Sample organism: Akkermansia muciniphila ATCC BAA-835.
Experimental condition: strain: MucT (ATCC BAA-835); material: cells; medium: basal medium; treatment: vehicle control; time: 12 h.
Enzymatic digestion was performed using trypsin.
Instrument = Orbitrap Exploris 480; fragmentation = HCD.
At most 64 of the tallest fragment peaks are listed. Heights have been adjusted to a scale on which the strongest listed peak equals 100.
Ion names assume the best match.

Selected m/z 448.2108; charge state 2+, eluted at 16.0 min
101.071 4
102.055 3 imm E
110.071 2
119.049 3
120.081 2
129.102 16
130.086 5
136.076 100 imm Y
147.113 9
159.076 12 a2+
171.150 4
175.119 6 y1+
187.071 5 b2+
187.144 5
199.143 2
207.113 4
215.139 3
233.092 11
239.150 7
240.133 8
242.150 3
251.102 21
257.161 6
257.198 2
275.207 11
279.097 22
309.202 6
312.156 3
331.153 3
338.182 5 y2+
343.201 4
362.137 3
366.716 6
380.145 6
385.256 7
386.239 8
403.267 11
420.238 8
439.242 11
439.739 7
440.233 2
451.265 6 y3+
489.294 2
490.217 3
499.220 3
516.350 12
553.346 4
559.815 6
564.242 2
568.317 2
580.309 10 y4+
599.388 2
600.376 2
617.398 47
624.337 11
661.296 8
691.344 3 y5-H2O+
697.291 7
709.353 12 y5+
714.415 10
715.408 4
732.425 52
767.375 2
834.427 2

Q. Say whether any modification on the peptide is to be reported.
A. Nope.

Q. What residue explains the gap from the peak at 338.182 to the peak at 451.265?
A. The step is 113.083; leucine or isoleucine (L/I) has residue mass 113.084 and matches it.

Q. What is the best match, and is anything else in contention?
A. DAEELYR [99%]

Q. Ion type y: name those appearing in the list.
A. y1, y2, y3, y4 and y5.

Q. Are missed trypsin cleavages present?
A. Count: 0.

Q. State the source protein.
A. Transcription antitermination protein NusB (nusB, B2UNF0), residues 196 to 202.